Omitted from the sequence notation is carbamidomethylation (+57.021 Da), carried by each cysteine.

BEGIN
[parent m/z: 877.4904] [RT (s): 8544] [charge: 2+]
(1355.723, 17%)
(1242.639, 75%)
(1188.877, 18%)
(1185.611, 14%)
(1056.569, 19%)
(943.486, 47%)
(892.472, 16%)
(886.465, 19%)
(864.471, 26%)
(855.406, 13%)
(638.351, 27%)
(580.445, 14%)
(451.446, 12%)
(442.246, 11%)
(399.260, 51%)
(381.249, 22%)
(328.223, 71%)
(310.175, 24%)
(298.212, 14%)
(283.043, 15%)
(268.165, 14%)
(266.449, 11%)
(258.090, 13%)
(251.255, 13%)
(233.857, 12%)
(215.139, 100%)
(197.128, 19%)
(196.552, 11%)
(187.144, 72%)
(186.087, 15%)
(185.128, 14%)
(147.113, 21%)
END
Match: TILAIGELGTFTNIYK
Certainty: 99%
Other contenders: -
Formula: C82H132N18O24
Monoisotopic mass: 1752.9662 Da
Explained intensity: 74%
Cleavages seen: 11 of 15
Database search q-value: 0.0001
Protein: Deoxyribose-phosphate aldolase (DERA, A0A671TPJ9)
Species: Sparus aurata
Order taken from the database: T1-I2, T10-F11, T12-I14
Assigned peaks: 147.113 (y1), 185.128 (int(LA)), 187.144 (a2), 197.128 (b2-H2O), 215.139 (b2), 298.212 (int(ILA)), 310.175 (y2), 328.223 (b3), 381.249 (b4-H2O), 399.260 (b4), 638.351 (y5), 886.465 (y7), 943.486 (y8), 1056.569 (y9), 1185.611 (y10), 1242.639 (y11), 1355.723 (y12)

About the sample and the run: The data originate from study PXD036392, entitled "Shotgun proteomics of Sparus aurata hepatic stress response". organism=Sparus aurata. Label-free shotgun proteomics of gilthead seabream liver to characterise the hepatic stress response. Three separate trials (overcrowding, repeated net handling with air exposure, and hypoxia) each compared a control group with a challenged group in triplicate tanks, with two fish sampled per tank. The sample: material: liver; trial: net handling; time: 45 days. The peptides come from proteins digested with trypsin. Instrument for these spectra: Q Exactive.